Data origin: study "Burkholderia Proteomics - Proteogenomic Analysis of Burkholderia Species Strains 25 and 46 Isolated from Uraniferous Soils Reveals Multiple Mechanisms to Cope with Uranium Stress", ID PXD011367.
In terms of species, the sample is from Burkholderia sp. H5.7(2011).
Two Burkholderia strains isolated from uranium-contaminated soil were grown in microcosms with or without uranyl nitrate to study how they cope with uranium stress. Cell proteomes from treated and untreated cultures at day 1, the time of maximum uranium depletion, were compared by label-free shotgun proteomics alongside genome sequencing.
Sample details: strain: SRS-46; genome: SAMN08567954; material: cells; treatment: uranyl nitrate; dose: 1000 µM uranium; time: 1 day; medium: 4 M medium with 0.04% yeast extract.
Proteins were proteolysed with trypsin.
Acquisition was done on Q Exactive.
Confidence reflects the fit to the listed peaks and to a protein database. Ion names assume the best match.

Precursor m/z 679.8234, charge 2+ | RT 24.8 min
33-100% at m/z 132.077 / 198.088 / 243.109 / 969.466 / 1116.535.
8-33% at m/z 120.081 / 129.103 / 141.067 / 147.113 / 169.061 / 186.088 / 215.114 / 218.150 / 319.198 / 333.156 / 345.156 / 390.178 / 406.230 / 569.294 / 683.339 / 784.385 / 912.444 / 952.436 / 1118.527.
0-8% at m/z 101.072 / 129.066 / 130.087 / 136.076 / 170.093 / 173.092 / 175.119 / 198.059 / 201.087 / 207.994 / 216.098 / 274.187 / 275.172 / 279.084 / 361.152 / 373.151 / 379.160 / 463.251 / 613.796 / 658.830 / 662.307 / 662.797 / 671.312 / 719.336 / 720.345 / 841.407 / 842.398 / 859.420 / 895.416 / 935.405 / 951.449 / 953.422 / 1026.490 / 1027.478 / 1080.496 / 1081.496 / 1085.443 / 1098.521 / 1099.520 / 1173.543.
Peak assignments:
m/z 101.072: Q immonium
m/z 120.081: F immonium
m/z 129.103: y(1)-H2O
m/z 130.087: y(1)-NH3
m/z 136.076: Y immonium
m/z 147.113: y(1)
m/z 173.092: int(TA)
m/z 186.088: int(GQ)
m/z 198.088: int(TN-H2O)
m/z 215.114: a(2)
m/z 216.098: int(TN)
m/z 218.150: y(2)
m/z 243.109: b(2)
m/z 319.198: y(3)
m/z 333.156: int(QFG)
m/z 361.152: int(TNY-H2O)
m/z 373.151: b(3)-NH3
m/z 379.160: int(TNY)
m/z 390.178: b(3)
m/z 406.230: y(4)
m/z 569.294: y(5)
m/z 613.796: y(11)-H2O^2+
m/z 671.312: precursor-NH3^2+
m/z 683.339: y(6)
m/z 784.385: y(7)
m/z 895.416: y(8)-NH3
m/z 912.444: y(8)
m/z 935.405: b(8)-H2O
m/z 951.449: y(9)-H2O
m/z 952.436: y(9)-NH3
m/z 953.422: b(8)
m/z 969.466: y(9)
m/z 1098.521: y(10)-H2O
m/z 1116.535: y(10)
Shortlist:
  [Carbamidomethyl]-GQFGQTNYSTAK 60%
  none of these 40%
Precursor neutral mass: 1357.632 Da